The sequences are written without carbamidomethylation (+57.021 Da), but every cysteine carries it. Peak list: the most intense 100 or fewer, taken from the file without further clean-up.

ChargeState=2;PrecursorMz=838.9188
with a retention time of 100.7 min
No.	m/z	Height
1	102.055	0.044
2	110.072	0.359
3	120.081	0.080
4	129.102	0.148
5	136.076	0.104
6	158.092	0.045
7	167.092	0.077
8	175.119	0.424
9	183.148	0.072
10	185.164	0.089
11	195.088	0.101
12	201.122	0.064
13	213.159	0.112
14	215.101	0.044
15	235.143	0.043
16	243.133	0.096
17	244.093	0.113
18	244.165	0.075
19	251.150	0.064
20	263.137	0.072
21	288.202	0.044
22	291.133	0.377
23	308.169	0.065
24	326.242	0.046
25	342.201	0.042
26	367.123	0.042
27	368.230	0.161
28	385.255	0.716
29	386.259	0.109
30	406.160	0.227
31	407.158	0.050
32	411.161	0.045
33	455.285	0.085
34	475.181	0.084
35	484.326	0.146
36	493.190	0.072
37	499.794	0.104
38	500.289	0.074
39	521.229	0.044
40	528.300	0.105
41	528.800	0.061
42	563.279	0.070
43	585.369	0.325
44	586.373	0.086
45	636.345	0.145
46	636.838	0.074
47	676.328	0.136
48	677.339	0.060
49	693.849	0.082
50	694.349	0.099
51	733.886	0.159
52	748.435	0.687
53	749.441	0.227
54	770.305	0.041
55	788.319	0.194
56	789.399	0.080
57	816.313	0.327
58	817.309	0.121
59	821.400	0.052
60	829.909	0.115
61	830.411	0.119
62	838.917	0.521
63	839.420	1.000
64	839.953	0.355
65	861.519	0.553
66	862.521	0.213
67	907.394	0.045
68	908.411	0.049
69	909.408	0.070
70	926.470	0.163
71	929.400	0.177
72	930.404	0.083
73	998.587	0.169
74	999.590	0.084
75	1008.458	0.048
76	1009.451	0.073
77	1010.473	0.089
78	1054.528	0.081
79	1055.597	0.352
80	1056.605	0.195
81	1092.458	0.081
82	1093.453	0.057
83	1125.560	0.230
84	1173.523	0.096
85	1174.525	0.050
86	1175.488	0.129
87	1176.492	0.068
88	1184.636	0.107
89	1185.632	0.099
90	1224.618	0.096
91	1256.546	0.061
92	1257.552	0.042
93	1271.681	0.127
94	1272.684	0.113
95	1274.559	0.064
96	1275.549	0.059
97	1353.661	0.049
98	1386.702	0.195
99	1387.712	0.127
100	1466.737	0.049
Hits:
1. [+27.9949]-YVDSEGHLYTVPIR: favoured
Neutral mass: 1675.823 Da
Annotation: 102.055 immonium E | 110.072 immonium H | 136.076 immonium Y | 158.092 y1-17 | 167.092 internal GH-28 | 175.119 y1 | 195.088 internal GH | 201.122 internal TV | 215.101 internal VD | 251.150 internal HL | 263.137 a2 | 288.202 y2 | 291.133 b2 | 308.169 internal GHL | 368.230 y3-17 | 385.255 y3 | 386.259 y3 M+1 | 406.160 b3 | 411.161 internal SEGH | 475.181 b4-18 | 484.326 y4 | 493.190 b4 | 499.794 y8(2+) | 528.300 y9(2+) | 528.800 y9(2+) M+1 | 585.369 y5 | 586.373 y5 M+1 | 636.345 y11(2+) | 693.849 y12(2+) | 694.349 y12(2+) M+1 | 748.435 y6 | 749.441 y6 M+1 | 788.319 a7 | 816.313 b7 | 817.309 b7 M+1 | 829.909 parent-18(2+) | 830.411 parent-18(2+) M+1 | 838.917 parent(2+) | 839.420 parent(2+) M+1 | 861.519 y7 | 862.521 y7 M+1 | 929.400 b8 | 930.404 b8 M+1 | 998.587 y8 | 999.590 y8 M+1 | 1055.597 y9 | 1056.605 y9 M+1 | 1092.458 b9 | 1093.453 b9 M+1 | 1175.488 b10-18 | 1176.492 b10-18 M+1 | 1184.636 y10 | 1185.632 y10 M+1 | 1271.681 y11 | 1272.684 y11 M+1 | 1274.559 b11-18 | 1386.702 y12 | 1387.712 y12 M+1

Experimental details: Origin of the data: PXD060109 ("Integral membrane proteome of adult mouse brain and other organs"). Species: Mus musculus. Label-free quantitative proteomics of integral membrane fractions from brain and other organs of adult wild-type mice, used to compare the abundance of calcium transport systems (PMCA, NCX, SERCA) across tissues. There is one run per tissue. Experimental condition: genotype: wild type; material: heart; extract: integral membrane fraction (carbonate-extracted); time: adult. Protein cleavage by trypsin.